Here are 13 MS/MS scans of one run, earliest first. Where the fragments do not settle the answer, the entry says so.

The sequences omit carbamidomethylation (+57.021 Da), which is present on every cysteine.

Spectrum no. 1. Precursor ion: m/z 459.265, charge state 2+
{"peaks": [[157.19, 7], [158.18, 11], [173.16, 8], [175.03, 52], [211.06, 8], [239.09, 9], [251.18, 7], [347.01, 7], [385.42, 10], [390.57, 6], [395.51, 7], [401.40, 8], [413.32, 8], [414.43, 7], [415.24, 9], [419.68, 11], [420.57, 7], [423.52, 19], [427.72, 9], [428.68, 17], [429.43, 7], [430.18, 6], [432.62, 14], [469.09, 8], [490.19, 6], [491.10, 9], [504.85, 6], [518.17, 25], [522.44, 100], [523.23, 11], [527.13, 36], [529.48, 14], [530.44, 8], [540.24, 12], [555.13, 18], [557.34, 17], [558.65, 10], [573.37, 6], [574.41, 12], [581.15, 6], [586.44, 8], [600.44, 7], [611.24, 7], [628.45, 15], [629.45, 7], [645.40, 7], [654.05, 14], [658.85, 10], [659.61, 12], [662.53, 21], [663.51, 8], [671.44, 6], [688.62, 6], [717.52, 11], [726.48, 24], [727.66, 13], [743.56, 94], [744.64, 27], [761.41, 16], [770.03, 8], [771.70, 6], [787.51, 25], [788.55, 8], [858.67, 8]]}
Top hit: RVTSIADR (very likely, 90%)
Explained intensity: 37%
Cleavages seen: 5 of 7
Precursor neutral mass: 916.515 Da
Peak identities:
157.19  y1-H2O
158.18  y1-NH3
175.03  y1
239.09  b2-NH3
557.34  b5
600.44  a6
611.24  b6-NH3
628.45  b6
629.45  b6+i
645.40  y6-NH3
662.53  y6
663.51  y6+i
726.48  b7-NH3
727.66  b7-NH3+i
743.56  b7
744.64  b7+i
761.41  y7

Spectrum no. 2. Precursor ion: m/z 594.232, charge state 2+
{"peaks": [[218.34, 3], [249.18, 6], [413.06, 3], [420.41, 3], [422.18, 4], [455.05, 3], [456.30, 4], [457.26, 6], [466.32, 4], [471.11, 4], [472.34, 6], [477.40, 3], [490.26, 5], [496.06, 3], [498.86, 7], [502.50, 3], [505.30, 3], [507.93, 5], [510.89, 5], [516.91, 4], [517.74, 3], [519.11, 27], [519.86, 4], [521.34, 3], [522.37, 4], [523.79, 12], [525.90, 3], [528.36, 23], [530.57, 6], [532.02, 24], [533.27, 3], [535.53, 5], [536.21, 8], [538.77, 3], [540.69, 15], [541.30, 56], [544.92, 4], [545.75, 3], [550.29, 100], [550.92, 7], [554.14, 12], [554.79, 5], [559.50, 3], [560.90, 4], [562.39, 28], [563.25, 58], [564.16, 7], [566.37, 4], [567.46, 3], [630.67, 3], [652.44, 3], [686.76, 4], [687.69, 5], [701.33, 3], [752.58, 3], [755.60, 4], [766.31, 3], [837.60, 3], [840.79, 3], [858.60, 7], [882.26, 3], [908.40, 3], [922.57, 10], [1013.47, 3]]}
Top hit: not identified
Precursor neutral mass: 1186.449 Da

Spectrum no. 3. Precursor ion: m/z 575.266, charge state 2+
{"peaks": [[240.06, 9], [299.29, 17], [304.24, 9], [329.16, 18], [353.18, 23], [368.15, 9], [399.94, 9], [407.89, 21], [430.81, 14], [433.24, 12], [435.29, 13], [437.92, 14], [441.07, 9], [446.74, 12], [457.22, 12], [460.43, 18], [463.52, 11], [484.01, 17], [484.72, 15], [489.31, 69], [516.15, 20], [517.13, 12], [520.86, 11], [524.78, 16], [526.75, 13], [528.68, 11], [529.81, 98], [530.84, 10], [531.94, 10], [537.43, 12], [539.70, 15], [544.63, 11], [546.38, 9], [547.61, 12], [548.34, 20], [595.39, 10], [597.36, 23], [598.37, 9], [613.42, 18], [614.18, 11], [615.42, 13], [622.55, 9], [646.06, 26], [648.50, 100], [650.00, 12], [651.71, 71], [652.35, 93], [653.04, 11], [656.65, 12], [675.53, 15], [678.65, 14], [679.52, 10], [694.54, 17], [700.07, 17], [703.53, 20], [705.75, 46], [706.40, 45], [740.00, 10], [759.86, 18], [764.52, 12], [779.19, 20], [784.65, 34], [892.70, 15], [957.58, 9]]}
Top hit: unidentified
Precursor neutral mass: 1148.517 Da

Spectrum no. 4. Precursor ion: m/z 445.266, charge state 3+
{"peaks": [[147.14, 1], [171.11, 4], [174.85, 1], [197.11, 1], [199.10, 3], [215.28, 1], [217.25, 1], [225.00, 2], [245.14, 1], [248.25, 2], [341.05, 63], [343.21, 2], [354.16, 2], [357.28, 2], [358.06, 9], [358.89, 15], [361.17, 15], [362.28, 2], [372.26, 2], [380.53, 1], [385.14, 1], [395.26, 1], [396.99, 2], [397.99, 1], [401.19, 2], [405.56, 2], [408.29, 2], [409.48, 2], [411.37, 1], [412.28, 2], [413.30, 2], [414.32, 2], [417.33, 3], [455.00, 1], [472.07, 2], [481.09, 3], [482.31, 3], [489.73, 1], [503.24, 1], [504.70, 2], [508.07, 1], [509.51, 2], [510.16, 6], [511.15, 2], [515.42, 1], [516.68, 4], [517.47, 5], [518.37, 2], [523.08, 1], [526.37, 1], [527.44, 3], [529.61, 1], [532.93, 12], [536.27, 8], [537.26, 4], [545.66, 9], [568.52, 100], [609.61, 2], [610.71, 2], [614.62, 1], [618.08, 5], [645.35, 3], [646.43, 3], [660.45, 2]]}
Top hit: no peptide assigned
Precursor neutral mass: 1332.776 Da

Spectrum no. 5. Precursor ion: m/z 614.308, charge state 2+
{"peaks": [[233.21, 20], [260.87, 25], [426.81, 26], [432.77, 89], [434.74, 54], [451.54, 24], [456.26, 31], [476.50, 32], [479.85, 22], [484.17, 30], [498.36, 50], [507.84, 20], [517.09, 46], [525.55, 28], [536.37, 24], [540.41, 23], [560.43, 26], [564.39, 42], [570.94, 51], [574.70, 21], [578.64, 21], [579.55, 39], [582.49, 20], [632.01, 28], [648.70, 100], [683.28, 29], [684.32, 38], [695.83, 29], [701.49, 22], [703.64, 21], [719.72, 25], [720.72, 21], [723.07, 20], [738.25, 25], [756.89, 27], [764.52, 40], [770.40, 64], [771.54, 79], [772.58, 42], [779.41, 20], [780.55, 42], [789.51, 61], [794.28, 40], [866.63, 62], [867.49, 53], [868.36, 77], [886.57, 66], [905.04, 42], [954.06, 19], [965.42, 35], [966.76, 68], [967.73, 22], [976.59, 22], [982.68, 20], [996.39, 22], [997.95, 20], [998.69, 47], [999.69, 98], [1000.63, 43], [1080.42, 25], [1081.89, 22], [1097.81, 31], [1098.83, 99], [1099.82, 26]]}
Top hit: not identified
Precursor neutral mass: 1226.601 Da

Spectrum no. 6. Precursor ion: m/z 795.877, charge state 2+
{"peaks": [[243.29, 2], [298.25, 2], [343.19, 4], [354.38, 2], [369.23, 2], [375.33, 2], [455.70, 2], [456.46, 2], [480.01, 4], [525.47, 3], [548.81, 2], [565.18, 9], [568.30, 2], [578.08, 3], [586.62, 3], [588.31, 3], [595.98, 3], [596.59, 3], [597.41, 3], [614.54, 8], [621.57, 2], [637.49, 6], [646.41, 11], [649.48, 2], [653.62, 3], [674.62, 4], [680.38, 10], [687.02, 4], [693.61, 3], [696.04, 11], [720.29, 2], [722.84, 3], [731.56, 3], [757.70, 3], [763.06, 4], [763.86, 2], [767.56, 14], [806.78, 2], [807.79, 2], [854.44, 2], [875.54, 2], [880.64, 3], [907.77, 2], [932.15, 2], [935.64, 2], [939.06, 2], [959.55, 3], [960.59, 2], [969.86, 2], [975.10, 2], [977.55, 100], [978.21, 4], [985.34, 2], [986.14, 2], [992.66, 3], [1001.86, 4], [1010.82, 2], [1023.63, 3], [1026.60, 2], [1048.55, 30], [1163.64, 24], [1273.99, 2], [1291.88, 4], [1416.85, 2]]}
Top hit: SLVQDAPLSDCTER (near certain, 99%)
Explained intensity: 67%
Cleavages seen: 10 of 13
Precursor neutral mass: 1589.739 Da
Peak identities:
525.47  b5-H2O
565.18  y4
586.62  a6
596.59  b6-H2O
597.41  b6-NH3
614.54  b6
646.41  y11^2
680.38  y5
693.61  b7-H2O
696.04  y12^2
767.56  y6
880.64  y7
959.55  y8-H2O
977.55  y8
1026.60  b10
1048.55  y9
1163.64  y10
1416.85  b13

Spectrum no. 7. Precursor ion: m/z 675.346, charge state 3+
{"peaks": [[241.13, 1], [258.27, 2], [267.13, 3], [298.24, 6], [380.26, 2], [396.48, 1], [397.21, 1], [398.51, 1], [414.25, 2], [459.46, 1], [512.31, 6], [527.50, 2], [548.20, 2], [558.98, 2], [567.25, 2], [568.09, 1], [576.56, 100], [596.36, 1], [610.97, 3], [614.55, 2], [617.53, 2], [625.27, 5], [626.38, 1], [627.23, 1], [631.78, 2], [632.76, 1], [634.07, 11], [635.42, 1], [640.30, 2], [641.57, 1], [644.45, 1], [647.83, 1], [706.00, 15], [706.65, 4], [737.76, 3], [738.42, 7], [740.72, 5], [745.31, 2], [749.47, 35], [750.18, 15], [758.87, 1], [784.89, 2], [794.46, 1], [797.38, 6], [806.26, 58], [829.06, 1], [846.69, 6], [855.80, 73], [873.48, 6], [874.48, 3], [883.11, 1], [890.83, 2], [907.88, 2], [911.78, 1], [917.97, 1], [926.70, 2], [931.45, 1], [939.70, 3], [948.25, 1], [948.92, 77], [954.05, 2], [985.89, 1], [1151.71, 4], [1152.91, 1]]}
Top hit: no reliable match
Precursor neutral mass: 2023.016 Da

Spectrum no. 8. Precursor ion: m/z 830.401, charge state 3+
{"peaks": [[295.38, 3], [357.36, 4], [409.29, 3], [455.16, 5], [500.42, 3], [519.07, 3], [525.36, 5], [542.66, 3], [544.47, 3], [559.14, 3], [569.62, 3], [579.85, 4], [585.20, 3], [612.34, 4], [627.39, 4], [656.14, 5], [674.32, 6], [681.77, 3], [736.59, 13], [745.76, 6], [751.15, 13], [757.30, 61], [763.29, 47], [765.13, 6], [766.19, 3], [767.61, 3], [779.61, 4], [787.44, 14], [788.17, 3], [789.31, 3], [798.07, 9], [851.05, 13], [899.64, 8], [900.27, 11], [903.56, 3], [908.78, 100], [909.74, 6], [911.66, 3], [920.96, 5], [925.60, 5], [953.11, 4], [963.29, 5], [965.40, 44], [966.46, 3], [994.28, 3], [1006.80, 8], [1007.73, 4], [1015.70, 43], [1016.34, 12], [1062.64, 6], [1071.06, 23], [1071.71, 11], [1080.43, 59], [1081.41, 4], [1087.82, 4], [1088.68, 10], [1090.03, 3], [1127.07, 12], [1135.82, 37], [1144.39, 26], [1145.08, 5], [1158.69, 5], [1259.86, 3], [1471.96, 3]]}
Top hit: TTQETIDQTANQASETFSGFGKK (very likely, 90%)
Explained intensity: 59%
Cleavages seen: 7 of 22
Precursor neutral mass: 2488.181 Da
Peak identities:
579.85  y11^2
674.32  b6
736.59  y14^2 or b14-H2O^2
757.30  y21-H2O^3
763.29  y21^3
789.31  b7
851.05  y16^2
900.27  b8-NH3 or y17-NH3^2
908.78  y17^2
965.40  y18^2
1015.70  y19^2
1080.43  y20^2
1144.39  y21^2
1158.69  y11

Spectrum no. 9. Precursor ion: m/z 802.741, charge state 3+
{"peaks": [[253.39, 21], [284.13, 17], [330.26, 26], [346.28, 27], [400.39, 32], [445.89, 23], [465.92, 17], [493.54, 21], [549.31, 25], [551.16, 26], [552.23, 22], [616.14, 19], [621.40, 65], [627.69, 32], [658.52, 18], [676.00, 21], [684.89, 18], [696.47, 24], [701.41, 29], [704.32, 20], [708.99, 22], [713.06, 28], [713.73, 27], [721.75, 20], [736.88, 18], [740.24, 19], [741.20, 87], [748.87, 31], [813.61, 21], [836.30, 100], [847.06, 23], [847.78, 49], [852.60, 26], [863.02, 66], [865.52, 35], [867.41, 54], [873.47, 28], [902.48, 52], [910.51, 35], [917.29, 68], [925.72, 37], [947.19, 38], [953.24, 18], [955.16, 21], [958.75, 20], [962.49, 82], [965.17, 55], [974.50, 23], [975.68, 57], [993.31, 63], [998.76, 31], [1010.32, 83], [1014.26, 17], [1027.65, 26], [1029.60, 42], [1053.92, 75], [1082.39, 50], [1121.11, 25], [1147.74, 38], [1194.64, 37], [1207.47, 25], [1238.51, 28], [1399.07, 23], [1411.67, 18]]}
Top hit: no confident match
Precursor neutral mass: 2405.201 Da

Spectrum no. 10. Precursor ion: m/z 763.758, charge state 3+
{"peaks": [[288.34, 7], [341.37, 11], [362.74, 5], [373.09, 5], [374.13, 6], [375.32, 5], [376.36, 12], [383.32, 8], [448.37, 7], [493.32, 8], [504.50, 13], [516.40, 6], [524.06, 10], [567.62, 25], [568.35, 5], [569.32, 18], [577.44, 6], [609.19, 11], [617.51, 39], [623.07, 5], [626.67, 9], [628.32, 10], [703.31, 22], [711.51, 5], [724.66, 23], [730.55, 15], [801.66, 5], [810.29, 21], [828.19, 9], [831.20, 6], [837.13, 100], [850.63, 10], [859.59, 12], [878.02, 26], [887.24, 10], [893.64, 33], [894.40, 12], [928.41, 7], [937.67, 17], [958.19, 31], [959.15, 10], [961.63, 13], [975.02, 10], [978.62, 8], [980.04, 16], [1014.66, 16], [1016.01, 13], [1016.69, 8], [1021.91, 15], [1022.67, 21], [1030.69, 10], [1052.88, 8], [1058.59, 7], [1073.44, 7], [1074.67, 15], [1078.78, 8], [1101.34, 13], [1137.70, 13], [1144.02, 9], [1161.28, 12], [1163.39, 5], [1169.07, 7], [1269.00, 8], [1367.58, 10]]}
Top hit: LFEKPLDPQSIYQLIEISR (very likely, 90%)
Explained intensity: 35%
Cleavages seen: 6 of 18
Precursor neutral mass: 2288.252 Da
Peak identities:
504.50  y4
617.51  y5
711.51  b6-NH3
730.55  y6
828.19  b14-H2O^2
837.13  b14^2
893.64  b15^2
958.19  b16^2
1014.66  b17^2
1021.91  y8
1137.70  b10-H2O
1269.00  b11

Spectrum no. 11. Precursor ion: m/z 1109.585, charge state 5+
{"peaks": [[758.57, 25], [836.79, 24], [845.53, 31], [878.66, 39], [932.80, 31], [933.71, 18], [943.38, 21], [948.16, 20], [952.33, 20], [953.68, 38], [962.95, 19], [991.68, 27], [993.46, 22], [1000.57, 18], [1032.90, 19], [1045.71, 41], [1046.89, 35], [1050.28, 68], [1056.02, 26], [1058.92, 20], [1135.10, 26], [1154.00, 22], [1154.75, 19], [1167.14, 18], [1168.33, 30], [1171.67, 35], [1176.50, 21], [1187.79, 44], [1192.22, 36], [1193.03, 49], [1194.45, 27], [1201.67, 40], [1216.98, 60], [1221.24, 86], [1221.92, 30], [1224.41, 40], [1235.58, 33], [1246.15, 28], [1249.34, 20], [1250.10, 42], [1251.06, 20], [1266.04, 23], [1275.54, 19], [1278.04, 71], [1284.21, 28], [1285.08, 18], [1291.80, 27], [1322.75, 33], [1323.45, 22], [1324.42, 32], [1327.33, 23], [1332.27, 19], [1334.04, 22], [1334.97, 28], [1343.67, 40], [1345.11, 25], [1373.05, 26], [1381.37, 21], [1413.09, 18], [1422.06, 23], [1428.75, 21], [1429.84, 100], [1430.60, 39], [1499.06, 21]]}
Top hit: no peptide assigned
Precursor neutral mass: 5542.889 Da

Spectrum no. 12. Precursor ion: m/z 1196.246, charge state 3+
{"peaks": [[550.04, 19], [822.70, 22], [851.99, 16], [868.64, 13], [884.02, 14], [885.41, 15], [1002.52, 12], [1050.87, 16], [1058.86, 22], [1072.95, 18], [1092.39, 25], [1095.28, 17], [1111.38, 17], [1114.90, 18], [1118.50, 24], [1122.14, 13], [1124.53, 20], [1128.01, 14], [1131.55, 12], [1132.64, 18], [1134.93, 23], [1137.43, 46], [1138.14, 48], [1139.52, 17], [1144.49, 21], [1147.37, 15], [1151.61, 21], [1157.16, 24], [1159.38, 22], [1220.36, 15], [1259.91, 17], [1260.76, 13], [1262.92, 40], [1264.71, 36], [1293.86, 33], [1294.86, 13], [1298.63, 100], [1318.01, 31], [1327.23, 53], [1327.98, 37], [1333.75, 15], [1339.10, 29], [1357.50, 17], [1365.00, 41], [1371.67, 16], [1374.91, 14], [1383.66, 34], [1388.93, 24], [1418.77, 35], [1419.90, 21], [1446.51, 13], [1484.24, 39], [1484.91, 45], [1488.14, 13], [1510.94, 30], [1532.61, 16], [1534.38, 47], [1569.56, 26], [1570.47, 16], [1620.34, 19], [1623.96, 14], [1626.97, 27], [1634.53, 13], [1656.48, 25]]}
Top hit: unidentified
Precursor neutral mass: 3585.716 Da

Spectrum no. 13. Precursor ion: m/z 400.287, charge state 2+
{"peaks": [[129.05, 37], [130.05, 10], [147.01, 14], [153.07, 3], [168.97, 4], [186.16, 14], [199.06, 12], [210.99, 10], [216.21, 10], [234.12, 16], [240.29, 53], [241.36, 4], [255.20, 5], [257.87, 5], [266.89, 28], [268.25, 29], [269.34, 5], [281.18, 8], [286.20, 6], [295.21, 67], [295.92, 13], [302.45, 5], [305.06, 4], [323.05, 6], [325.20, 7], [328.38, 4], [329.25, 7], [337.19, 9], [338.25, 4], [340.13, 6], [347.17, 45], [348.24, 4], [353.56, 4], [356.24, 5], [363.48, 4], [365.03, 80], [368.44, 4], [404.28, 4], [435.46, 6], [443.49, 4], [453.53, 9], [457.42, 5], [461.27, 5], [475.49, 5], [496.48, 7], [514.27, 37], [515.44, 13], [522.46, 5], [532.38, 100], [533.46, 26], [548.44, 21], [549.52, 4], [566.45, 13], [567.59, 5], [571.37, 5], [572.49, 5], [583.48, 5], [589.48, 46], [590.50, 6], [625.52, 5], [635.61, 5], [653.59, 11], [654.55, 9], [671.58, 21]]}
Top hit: unassigned
Precursor neutral mass: 798.559 Da

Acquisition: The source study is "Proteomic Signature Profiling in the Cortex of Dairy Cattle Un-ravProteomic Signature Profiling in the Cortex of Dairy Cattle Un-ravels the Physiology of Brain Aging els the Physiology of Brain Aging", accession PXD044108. Sample species: Bos taurus. Label-free shotgun proteomics of brain cortex from adult and aged dairy cattle to find proteins that change with aging. Five adult and five aged animals were compared, each run in technical duplicate. The sample: material: brain cortex; health: healthy; treatment: aged (16-24 years). Digest: trypsin. Data were collected with CID fragmentation on LTQ Orbitrap. Fragment m/z values are accurate only to about 0.5.